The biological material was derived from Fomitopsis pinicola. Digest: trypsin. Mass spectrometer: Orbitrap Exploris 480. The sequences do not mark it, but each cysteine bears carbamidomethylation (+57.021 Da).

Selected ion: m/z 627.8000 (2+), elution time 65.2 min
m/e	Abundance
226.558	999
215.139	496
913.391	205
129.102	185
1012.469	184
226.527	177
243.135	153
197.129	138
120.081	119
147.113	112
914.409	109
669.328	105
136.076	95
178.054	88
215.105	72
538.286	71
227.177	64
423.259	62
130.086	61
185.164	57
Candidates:
1. EIVDEMDYLK: 99%
Monoisotopic mass: 1253.5850 Da; Intensity explained: 51%; Bond coverage: 6 of 9; Observed mass: 1253.585 Da
Peak annotations: y1-H2O at 129.102, y1-NH3 at 130.086, immonium Y at 136.076, y1 at 147.113, internal VD at 215.105, a2 at 215.139, b2 at 243.135, y3 at 423.259, y4 at 538.286, y5 at 669.328, y7 at 913.391, y8 at 1012.469